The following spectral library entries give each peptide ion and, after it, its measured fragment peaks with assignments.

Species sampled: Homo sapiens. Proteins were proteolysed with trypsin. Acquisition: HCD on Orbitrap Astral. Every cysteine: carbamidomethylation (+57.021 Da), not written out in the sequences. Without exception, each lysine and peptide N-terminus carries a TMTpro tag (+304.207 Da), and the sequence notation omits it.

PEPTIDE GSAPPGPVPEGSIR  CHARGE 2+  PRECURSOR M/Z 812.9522
175.119|315 (y1+)
230.170|115
284.122|115 (internal PEG)
362.236|169 (b1+)
420.259|90
421.271|244 (a2+)
432.255|424 (y4+)
448.253|202 (internal PPGPV)
449.267|628 (b2+)
492.310|276 (a3+)
502.275|95
520.305|610 (b3+)
553.301|95 (y11++)
553.802|135
617.356|84 (b4+)
642.328|194
658.349|274 (y6+)
769.221|83
771.433|161 (b6+)
854.473|129 (y8+)
855.476|255
880.496|269
912.495|129
1008.545|142 (y10+)
1009.550|273
1088.593|344
1089.578|279
1105.594|206 (y11+)
1106.600|999
1264.679|192
1396.732|219
1447.759|198
1450.778|90 (b13+)
1452.755|99
1453.754|197
1463.768|222
1464.769|970
1468.777|682
1469.778|776
1496.768|86
Est. probability: 0.99

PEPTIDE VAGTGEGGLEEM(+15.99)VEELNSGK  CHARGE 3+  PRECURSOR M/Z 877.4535
175.119|444
201.089|221
259.091|316
305.212|280 (tag ion)
388.285|358
404.282|261 (b1+)
423.233|305
433.273|382
440.260|581
451.320|298 (y1+)
467.254|721
475.319|235 (b2+)
508.344|558 (y2+)
523.792|379
542.810|306
546.359|527
633.389|235 (b4+)
686.881|242
709.423|430 (y4+)
729.893|261
737.404|235
802.435|997
803.456|351
819.458|413 (b6+)
851.072|739
855.111|302
858.942|270
867.302|686
932.496|540
933.501|999 (b8+)
1005.552|252
1015.539|279
1033.551|229
1046.572|352 (b9+)
1096.179|223
1220.281|389
1275.710|755
1276.660|268
1304.660|343 (b11+)
1372.757|310
Est. probability: 0.99